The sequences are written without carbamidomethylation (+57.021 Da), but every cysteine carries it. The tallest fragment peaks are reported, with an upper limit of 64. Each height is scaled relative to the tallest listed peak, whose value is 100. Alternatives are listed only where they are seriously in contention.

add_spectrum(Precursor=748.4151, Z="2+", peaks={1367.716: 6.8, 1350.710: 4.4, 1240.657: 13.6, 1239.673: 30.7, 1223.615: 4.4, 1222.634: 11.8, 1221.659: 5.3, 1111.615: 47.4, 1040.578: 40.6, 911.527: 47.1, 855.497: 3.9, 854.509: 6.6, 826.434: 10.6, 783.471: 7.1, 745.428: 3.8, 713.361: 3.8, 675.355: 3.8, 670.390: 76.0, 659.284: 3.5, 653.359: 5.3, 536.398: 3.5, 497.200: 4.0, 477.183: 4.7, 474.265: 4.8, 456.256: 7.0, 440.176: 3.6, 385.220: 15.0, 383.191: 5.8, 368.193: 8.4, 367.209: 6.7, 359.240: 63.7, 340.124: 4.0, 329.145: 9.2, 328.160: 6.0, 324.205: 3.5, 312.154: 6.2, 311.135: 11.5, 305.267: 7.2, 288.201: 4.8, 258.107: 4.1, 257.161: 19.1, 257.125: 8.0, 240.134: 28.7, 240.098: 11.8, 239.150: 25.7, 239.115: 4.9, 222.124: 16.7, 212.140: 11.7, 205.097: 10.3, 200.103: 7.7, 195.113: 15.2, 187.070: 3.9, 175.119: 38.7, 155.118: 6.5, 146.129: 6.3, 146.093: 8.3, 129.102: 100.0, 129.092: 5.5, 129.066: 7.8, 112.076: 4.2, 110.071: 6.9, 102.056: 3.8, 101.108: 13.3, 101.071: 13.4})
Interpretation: KQQAEGAIPVDAIR - 0.99
PTMs: none
Molecular formula: C64H110N20O21
Monoisotopic mass: 1494.8154 Da
Precursor mass error: +0.1 ppm
Share of listed intensity explained: 72%
From protein: Cell division protein ZapA (H16_A2974, Q0K7H1)
Location: 71-84
Taxon: Cupriavidus necator
Order not fixed by the main ion series: P9-V10
Assigned peaks: immonium Q at 101.071, a1 at 101.108, immonium E at 102.056, int GA at 129.066, y1 at 175.119, int EG at 187.070, int QA at 200.103, b2-H2O at 239.150, int AEG-H2O at 240.098, b2-NH3 at 240.134, int QQ at 257.125, b2 at 257.161, int AEG at 258.107, y2 at 288.201, int QAE-H2O at 311.135, int PVD at 312.154, int QQA at 328.160, int QAE at 329.145, y3 at 359.240, b3-H2O at 367.209, b3-NH3 at 368.193, int PVDA at 383.191, b3 at 385.220, b4 at 456.256, y4 at 474.265, y6-NH3 at 653.359, y6 at 670.390, y13-H2O++ at 675.355, b7 at 713.361, y7 at 783.471, b8 at 826.434, y8 at 854.509, y9 at 911.527, y10 at 1040.578, y11 at 1111.615, y12-H2O at 1221.659, y12-NH3 at 1222.634, y12 at 1239.673, y13-NH3 at 1350.710, y13 at 1367.716

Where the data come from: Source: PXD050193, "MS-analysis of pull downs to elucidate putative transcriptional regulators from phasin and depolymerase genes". In terms of species, the sample is from Cupriavidus necator H16. Sample details: strain: Re2058/pCB113 (derived from H16); material: promoter pull-down eluate from crude protein extract; medium: mineral salts medium with canola oil and urea; treatment: promoter DNA pull-down. Enzyme used for proteolysis: trypsin. For these measurements the instrument was Q Exactive HF. Multiply charged fragments may be listed at their singly charged m/z, since the data were charge-deconvoluted.